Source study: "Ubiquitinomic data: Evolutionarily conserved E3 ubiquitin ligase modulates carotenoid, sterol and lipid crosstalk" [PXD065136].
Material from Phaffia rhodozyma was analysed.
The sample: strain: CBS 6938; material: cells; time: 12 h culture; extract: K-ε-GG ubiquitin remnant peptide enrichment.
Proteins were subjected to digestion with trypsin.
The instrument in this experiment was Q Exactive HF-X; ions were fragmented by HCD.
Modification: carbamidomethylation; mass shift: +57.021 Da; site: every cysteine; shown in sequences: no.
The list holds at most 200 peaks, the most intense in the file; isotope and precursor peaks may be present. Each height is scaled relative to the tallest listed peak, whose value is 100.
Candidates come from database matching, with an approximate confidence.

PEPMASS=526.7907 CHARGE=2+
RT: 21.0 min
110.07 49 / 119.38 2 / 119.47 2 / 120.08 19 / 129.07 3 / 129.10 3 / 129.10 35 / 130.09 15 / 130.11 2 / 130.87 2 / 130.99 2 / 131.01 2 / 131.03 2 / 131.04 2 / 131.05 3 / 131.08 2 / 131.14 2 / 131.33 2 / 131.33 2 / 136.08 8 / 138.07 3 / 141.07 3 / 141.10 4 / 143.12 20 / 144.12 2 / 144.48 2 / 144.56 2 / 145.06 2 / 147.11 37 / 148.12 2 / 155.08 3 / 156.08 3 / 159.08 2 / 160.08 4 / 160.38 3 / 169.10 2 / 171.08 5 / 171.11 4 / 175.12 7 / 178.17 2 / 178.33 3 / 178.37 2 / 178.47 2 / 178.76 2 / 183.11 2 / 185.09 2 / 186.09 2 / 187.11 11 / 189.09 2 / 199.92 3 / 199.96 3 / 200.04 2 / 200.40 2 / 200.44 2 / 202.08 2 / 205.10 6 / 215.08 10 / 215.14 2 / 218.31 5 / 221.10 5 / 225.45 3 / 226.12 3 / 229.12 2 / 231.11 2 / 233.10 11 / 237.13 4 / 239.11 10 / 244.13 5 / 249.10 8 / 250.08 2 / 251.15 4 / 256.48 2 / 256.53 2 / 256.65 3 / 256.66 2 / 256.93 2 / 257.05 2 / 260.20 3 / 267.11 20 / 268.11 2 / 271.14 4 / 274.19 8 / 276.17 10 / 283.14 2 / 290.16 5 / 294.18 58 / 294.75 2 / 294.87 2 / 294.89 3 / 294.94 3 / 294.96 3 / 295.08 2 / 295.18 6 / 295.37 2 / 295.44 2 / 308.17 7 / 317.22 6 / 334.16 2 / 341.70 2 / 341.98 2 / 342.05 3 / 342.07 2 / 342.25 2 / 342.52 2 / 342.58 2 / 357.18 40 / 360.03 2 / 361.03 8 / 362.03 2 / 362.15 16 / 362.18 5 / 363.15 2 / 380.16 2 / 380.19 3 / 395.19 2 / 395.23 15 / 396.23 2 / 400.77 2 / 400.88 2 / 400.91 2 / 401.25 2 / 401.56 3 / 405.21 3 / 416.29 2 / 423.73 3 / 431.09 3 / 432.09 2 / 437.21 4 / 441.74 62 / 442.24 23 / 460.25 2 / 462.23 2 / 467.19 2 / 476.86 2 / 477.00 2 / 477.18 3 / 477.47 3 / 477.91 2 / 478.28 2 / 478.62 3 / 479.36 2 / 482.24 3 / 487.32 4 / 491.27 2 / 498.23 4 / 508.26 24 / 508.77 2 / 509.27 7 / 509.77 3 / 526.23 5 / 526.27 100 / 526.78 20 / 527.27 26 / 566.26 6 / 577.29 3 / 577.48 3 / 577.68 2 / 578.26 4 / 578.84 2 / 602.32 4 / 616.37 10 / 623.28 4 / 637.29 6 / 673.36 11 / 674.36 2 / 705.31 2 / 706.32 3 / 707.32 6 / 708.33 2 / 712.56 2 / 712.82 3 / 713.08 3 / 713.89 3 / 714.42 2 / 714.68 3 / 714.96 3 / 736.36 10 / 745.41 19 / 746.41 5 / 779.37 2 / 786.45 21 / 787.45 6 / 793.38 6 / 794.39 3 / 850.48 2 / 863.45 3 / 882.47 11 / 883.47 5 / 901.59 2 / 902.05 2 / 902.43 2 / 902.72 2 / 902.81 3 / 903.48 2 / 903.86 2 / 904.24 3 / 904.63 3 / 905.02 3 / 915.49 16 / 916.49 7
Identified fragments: {"147.11": "y1", "260.20": "y2", "317.22": "y3", "416.29": "y4", "487.32": "y5", "616.37": "y6", "745.41": "y7", "882.47": "y8", "441.74": "y8^2+", "491.27": "y9^2+", "171.11": "b2", "308.17": "b3", "437.21": "b4", "566.26": "b5", "637.29": "b6", "736.36": "b7", "793.38": "b8", "129.10": "y1-H2O", "130.09": "y1-NH3", "290.16": "b3-H2O", "143.12": "a2", "357.18": "int. EAVG", "467.19": "int. HEEA", "110.07": "Imm-H", "130.11": "y1-H2O iso1", "144.12": "a2 iso1", "148.12": "y1 iso1", "442.24": "y8^2+ iso1", "746.41": "y7 iso1", "794.39": "b8 iso1", "883.47": "y8 iso1"}
Possible identities:
#1 AVHEEAVGLK - secure, 99%
Theoretical neutral mass: 1051.5662 Da; Precursor mass error: +0.6 ppm; Explained intensity: 33%; Organism: Phaffia rhodozyma; Residues whose order the peaks leave open: none